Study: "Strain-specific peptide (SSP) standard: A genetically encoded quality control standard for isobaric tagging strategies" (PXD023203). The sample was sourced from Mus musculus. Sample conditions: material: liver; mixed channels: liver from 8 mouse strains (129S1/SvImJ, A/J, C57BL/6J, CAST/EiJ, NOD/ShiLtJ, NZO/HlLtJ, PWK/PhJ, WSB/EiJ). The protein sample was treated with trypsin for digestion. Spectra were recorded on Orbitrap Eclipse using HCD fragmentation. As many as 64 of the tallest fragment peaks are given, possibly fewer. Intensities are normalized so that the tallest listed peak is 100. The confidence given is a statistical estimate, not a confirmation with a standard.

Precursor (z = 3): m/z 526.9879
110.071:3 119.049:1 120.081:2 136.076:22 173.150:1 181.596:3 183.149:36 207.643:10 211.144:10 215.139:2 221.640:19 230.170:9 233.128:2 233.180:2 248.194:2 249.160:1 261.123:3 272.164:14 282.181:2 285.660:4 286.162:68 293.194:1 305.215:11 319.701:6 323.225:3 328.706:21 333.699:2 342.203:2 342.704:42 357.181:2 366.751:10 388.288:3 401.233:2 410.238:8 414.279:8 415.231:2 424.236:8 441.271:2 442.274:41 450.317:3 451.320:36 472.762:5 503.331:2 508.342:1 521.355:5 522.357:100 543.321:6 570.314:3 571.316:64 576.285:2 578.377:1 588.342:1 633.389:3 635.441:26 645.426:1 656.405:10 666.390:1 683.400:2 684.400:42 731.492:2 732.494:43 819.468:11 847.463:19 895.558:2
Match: (tmtpro)-HELYPIAK(tmtpro) [0.99]
Modified residues: a TMTpro tag on the N-terminus and a TMTpro tag on K8
Calculated monoisotopic mass: 1577.9427 Da
Precursor mass error: -0.5 ppm
Matched intensity: 84%
Bond coverage: 7 of 7
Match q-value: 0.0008
Precursor neutral mass: 1577.942 Da
Termini: one end was not made by the enzyme
Stretches of unproven order: none
Assignments:
110.071 immonium H
136.076 immonium Y
183.149 PI-CO internal
211.144 PI internal
221.640 b1^2
233.128 YP-CO internal
261.123 YP internal
282.181 PIA internal
286.162 b2^2
305.215 cleaved tag
333.699 b3-H2O^2
342.704 b3^2
366.751 y4^2
414.279 a1
415.231 b4-H2O^2
424.236 b4^2
442.274 b1
451.320 y1
472.762 b5^2
522.357 y2
543.321 a2
571.316 b2
635.441 y3
656.405 a3
666.390 b3-H2O
684.400 b3
732.494 y4
819.468 a4
847.463 b4
895.558 y5